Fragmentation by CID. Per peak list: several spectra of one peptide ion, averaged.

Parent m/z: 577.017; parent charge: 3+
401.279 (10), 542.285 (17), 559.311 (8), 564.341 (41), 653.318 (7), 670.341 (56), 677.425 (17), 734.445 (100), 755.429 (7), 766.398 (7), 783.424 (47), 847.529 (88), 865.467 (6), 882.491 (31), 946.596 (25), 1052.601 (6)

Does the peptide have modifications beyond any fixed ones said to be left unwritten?
No, none to report.

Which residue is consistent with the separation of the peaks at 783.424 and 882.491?
The gap is 99.067, which matches valine (V), residue mass 99.068.

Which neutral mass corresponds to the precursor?
The calculation (m/z − 1.00728) × 3 returns 1728.029 Da.

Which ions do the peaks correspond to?
401.279 [y3 +IIR] | 564.341 [y4 +Y] | 677.425 [y5 +L] | 734.445 [y6 +G] | 847.529 [y7 +L] | 946.596 [y8 +V] | 542.285 [b5] | 670.341 [b6 +Q] | 783.424 [b7 +L] | 882.491 [b8 +V] | 1052.601 [b10 +LG] | 653.318 [b6-NH3] | 766.398 [b7-NH3] | 865.467 [b8-NH3] | 755.429 [a7]

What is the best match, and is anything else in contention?
1) KEGVQQLVLGLYIIR	99%

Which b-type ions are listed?
b5, b6, b7, b8 and b10.